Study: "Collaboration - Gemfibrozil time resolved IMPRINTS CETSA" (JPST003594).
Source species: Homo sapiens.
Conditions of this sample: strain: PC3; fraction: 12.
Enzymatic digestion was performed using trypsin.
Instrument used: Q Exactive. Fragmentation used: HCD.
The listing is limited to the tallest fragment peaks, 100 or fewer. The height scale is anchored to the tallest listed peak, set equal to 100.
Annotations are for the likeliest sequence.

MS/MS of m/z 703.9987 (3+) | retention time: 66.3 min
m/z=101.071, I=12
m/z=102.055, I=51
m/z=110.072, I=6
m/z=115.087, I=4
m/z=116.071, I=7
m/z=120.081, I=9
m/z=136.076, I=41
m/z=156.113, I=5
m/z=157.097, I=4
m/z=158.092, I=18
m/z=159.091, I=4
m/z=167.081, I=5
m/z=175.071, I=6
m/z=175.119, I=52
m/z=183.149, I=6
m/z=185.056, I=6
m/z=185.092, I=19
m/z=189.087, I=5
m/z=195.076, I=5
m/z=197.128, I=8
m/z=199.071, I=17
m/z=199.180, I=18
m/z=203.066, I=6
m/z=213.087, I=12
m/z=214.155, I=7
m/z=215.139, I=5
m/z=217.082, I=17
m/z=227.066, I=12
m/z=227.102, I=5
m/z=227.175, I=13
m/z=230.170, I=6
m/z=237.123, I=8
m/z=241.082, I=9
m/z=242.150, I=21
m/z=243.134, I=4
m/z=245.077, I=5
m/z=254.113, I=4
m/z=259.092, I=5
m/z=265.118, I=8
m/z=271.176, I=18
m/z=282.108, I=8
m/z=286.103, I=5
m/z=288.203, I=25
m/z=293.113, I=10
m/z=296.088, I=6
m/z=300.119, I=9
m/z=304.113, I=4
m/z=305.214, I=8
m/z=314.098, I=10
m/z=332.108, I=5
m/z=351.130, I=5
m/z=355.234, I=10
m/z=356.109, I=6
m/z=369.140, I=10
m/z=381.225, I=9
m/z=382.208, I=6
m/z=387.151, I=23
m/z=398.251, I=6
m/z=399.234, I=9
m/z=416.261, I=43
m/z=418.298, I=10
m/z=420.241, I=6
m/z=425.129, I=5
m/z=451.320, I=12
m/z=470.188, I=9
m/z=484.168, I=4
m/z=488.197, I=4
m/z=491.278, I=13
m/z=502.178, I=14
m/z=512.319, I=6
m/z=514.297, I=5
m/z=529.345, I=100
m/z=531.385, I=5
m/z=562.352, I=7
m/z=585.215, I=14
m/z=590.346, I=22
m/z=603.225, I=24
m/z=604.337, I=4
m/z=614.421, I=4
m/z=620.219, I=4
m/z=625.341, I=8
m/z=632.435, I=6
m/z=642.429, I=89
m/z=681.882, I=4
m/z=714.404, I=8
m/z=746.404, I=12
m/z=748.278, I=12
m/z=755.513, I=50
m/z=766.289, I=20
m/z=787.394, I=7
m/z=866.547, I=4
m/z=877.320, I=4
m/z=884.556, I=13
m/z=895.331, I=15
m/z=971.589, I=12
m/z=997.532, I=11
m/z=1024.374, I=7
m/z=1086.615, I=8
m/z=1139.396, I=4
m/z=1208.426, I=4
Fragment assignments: 101.071 -> Q immonium, 102.055 -> E immonium, 136.076 -> Y immonium, 158.092 -> y1-NH3, 175.071 -> internal SS, 175.119 -> y1, 185.056 -> internal SD-H2O, 185.092 -> a2, 189.087 -> internal DT-CO, 195.076 -> b2-H2O, 199.071 -> internal DT-H2O, 199.180 -> internal LL-CO, 203.066 -> internal SD, 213.087 -> b2, 214.155 -> internal LQ-CO, 215.139 -> internal EL-CO, 217.082 -> internal DT, 227.066 -> internal ED-H2O, 227.175 -> internal LL, 237.123 -> internal TY-CO, 241.082 -> internal EE-H2O, 242.150 -> internal LQ, 243.134 -> internal EL, 245.077 -> internal ED, 259.092 -> internal EE, 265.118 -> internal TY, 271.176 -> y2-NH3, 282.108 -> b3-H2O, 286.103 -> internal SDT-H2O, 288.203 -> y2, 293.113 -> internal YE, 300.119 -> b3, 304.113 -> internal SDT, 314.098 -> internal EDS-H2O, 332.108 -> internal EDS, 355.234 -> internal LLQ, 369.140 -> b4-H2O, 387.151 -> b4, 398.251 -> y3-H2O, 399.234 -> y3-NH3, 416.261 -> y3, 484.168 -> b5-H2O, 488.197 -> internal PSSDT, 502.178 -> b5, 512.319 -> y4-NH3, 529.345 -> y4, 585.215 -> b6-H2O, 603.225 -> b6, 642.429 -> y5, 748.278 -> b7-H2O, 755.513 -> y6, 766.289 -> b7, 866.547 -> y7-H2O, 877.320 -> b8-H2O, 884.556 -> y7, 895.331 -> b8, 971.589 -> y8, 1024.374 -> b9, 1086.615 -> y9, 1139.396 -> b10, 1208.426 -> b11-H2O
Proposed peptides:
* DPSSDTYEEDSELLLQIR (0.99)
Modifications: none; Theoretical neutral mass: 2108.9750 Da; Precursor mass error: -0.3 ppm; Share of listed intensity explained: 78%; Backbone bonds with an ion: 16 of 17; From protein: SUMO-activating enzyme subunit 1 (SAE1, Q9UBE0); Organism: Homo sapiens; Measured neutral mass: 2108.974 Da; Order not shown by the fragments: D1-P2